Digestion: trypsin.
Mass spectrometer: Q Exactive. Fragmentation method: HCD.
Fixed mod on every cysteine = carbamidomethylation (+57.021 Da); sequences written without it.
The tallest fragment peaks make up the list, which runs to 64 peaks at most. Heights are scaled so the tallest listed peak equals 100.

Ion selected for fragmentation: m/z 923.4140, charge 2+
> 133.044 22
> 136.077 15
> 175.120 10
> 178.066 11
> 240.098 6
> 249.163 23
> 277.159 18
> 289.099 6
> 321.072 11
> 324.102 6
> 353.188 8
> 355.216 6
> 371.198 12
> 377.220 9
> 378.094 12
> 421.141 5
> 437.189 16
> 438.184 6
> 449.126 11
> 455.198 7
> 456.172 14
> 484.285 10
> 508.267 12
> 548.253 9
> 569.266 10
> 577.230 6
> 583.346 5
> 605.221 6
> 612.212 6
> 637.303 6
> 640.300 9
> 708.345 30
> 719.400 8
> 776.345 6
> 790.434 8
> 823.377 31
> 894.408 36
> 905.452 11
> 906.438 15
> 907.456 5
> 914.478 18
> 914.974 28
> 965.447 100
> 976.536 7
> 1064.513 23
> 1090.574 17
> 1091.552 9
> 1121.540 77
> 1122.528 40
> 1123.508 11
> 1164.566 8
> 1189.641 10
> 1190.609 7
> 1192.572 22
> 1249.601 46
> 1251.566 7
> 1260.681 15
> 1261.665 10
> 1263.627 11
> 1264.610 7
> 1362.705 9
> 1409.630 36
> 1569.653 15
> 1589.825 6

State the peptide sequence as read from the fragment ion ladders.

The precursor at m/z 923.4140 with charge 2+ has a neutral mass of 1844.813 Da.

The y series is read from the C-terminus and starts from water plus a proton (19.018):
y1 175.120: +156.102 = R
y3 377.220: +202.100 = perhaps T + T
y4 508.267: +131.047 = M
y5 637.303: +129.036 = E
y6 708.345: +71.042 = A
y7 823.377: +115.032 = D
y8 894.408: +71.031 = A
y9 965.447: +71.039 = A
y10 1064.513: +99.066 = V
y11 1121.540: +57.027 = G
y12 1192.572: +71.032 = A
y13 1249.601: +57.029 = G
y14 1409.630: +160.029 = C(+57.02)
y15 1569.653: +160.023 = C(+57.02)
Beyond the last y ion, up to the whole peptide (MH+): 276.17 = residues not identified by this step

b series, N-terminal end first, starting from the mass of a proton (1.007):
b2 277.159: +276.152 = a gap consistent with L/I + Y
b3 437.189: +160.030 = C(+57.02)

These singly charged ions give only part of the sequence: [276.152]CCGAGVAADAEM[202.100]R.

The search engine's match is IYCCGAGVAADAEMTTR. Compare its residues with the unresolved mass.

Gap 276.152 -> IY (276.147)
Gap 202.100 -> TT (202.095)
Calculated mass 1844.786 Da; observed 1844.813 Da.

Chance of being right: 99%
Peaks accounted for:
| m/z | ion |
|---|---|
| 965.447 | y9 |
| 1121.540 | y11 |
| 1249.601 | y13 |
| 894.408 | y8 |
| 1409.630 | y14 |
| 823.377 | y7 |
| 708.345 | y6 |
| 1064.513 | y10 |
| 249.163 | a2 |
| 1192.572 | y12 |
| 133.044 | imm(C(cam)) |
| 277.159 | b2 |
| 437.189 | b3 |
| 1569.653 | y15 |
| 136.077 | imm(Y) |
| 508.267 | y4 |
| 378.094 | CCG internal |
| 321.072 | CC internal |
| 175.120 | y1 |
| 377.220 | y3 |
| 324.102 | YC internal |
| 637.303 | y5 |
| 289.099 | CGA internal |
Probable second peptide in the scan: QQTDIAVNWAGGLHHAK [z=2] - y3 355.216, y7 719.400, y10 1090.574, y11 1189.641, y12 1260.681